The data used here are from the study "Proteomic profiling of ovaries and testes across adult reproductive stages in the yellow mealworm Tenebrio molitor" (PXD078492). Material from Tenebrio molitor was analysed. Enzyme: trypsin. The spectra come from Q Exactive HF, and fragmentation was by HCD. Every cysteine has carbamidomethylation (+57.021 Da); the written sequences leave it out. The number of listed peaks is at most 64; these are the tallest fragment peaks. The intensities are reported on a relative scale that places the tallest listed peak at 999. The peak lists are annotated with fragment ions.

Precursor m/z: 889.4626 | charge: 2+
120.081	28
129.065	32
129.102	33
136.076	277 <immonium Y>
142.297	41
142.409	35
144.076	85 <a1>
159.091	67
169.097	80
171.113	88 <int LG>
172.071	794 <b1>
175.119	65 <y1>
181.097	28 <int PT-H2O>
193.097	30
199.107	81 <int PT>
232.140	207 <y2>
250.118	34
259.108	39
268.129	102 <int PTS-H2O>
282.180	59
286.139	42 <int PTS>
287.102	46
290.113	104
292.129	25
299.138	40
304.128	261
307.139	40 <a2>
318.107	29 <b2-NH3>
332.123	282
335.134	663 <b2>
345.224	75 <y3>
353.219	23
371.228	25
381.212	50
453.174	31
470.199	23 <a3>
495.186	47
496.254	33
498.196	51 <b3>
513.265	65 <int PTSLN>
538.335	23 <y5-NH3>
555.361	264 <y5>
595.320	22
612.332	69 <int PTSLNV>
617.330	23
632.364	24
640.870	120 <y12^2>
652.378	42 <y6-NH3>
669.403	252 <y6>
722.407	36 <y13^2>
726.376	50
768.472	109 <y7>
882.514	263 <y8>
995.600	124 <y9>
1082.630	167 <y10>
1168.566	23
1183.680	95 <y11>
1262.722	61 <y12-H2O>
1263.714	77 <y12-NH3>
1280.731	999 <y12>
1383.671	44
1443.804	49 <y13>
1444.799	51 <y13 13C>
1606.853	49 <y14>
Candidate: (+43.01)-QYYPTSLNVNPLLGR, probability 0.90
Calculated mass: 1776.9159 Da; Neutral mass: 1776.911 Da